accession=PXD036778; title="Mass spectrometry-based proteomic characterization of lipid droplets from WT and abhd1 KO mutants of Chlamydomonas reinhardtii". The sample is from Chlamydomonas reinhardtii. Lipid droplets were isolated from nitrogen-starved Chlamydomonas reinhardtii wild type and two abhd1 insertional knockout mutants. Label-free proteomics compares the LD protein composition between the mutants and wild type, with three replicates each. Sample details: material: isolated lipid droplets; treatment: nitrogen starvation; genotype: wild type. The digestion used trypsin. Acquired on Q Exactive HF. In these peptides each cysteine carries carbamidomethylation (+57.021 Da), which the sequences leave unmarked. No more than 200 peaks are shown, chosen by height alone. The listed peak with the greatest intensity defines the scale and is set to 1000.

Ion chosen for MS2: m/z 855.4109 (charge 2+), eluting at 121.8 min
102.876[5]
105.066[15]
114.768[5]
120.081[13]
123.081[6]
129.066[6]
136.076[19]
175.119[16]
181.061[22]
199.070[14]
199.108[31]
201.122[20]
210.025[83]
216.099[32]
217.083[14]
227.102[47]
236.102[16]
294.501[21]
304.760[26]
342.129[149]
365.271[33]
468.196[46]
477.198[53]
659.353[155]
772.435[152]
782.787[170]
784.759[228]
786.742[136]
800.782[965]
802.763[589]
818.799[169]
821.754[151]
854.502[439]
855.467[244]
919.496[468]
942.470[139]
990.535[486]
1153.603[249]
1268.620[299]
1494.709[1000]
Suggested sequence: SQPEDYAFIENALGR - high, 99%
Modifications: none
Chemical formula: C75H112N20O26
Calculated mass: 1708.8057 Da
Bond coverage: 8 of 14
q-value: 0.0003
Precursor neutral mass: 1708.807 Da
Explained peaks:
ion	m/z
y1	175.12
y6	659.35
y7	772.44
y8	919.50
y9	990.54
y10	1153.60
y11	1268.62
y13	1494.71
b2	216.10
b2-NH3	199.07
PE-CO internal	199.11
PE internal	227.10
PED internal	342.13
imm F	120.08
imm Y	136.08